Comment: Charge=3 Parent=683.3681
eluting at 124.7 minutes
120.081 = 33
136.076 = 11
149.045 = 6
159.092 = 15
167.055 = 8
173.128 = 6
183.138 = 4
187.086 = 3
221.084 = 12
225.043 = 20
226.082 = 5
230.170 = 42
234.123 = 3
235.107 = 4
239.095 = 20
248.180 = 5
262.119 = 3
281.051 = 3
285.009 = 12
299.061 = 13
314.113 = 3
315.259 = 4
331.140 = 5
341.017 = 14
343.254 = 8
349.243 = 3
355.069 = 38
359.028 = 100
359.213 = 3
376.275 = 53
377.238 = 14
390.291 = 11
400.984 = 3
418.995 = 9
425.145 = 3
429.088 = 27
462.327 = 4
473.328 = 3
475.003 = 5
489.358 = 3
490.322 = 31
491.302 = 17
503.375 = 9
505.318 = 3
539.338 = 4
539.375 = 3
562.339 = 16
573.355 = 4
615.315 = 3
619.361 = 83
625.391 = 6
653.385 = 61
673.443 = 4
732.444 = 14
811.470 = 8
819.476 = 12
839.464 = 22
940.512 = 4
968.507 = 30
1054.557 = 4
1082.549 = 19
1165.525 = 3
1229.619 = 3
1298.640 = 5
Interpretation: (tmt)-FIYWENFSIGADK(tmt)
Assignment confidence: 99%
Chemical formula: C93[13C]8H144N18[15N]2O25
Mass error: +0.2 ppm
Explained intensity: 57%
Bonds covered: 12 of 12
Stretches of unproven order: none
Marked peaks:
120.081 = 33 [immonium F]
136.076 = 11 [immonium Y]
149.045 = 6 [none]
159.092 = 15 [immonium W]
167.055 = 8 [none]
173.128 = 6 [none]
183.138 = 4 [none]
187.086 = 3 [none]
221.084 = 12 [none]
225.043 = 20 [none]
226.082 = 5 [none]
230.170 = 42 [tag ion]
234.123 = 3 [internal NF-CO]
235.107 = 4 [internal FS]
239.095 = 20 [none]
248.180 = 5 [none]
262.119 = 3 [internal NF]
281.051 = 3 [none]
285.009 = 12 [none]
299.061 = 13 [none]
314.113 = 3 [none]
315.259 = 4 [none]
331.140 = 5 [none]
341.017 = 14 [none]
343.254 = 8 [none]
349.243 = 3 [a1]
355.069 = 38 [none]
359.028 = 100 [none]
359.213 = 3 [none]
376.275 = 53 [y1]
377.238 = 14 [b1]
390.291 = 11 [none]
400.984 = 3 [none]
418.995 = 9 [none]
425.145 = 3 [none]
429.088 = 27 [none]
462.327 = 4 [a2]
473.328 = 3 [none]
475.003 = 5 [none]
489.358 = 3 [none]
490.322 = 31 [b2]
491.302 = 17 [y2]
503.375 = 9 [none]
505.318 = 3 [none]
539.338 = 4 [none]
539.375 = 3 [none]
562.339 = 16 [y3]
573.355 = 4 [none]
615.315 = 3 [none]
619.361 = 83 [y4]
625.391 = 6 [a3]
653.385 = 61 [b3]
673.443 = 4 [none]
732.444 = 14 [y5]
811.470 = 8 [a4]
819.476 = 12 [y6]
839.464 = 22 [b4]
940.512 = 4 [a5]
968.507 = 30 [b5]
1054.557 = 4 [a6]
1082.549 = 19 [b6]
1165.525 = 3 [none]
1229.619 = 3 [b7]
1298.640 = 5 [b8-H2O]

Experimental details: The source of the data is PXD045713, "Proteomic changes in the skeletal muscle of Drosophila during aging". Taxon: Drosophila melanogaster. Sample details: run type: fraction series; strain: w1118; material: thorax (skeletal muscle), male; mixed conditions: age 1 week and 8 weeks; fraction: 13. The protein sample was treated with trypsin for digestion. Mass spectrometer: Orbitrap Fusion. Fragmentation method: HCD.